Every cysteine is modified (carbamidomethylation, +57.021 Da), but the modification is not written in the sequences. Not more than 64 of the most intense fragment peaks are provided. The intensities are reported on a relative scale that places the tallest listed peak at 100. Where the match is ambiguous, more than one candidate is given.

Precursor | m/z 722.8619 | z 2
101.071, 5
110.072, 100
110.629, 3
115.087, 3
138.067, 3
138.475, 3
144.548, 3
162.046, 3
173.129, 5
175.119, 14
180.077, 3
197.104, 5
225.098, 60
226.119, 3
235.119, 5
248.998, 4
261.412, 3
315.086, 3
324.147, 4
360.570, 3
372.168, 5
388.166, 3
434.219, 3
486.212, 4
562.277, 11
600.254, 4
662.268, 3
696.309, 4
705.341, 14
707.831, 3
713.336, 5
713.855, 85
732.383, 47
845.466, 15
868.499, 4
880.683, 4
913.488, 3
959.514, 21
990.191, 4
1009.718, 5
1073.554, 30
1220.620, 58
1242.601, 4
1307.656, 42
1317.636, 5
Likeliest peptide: HSFNNLGIQCVR
How sure: near certain
Modified residues: only the fixed ones
Explained intensity: 84%
Bonds covered: 9 of 11
Protein's organism: Homo sapiens
Order taken from the database: G7-I8, C10-V11
Annotated peaks:
- 101.071: immonium Q
- 110.072: immonium H
- 175.119: y1
- 197.104: a2
- 225.098: b2
- 372.168: b3
- 388.166: int QCV
- 434.219: y3
- 486.212: b4
- 562.277: y4
- 600.254: b5
- 696.309: b6-NH3
- 713.336: b6
- 713.855: precursor-H2O^2+
- 732.383: y6
- 845.466: y7
- 959.514: y8
- 1073.554: y9
- 1220.620: y10
- 1307.656: y11

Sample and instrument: Taxonomy: Homo sapiens. Sample details: strain: U2OS; material: cells; method: Q Exactive HF; fraction: F6. Protease for the digest: trypsin. The fragments were produced by HCD.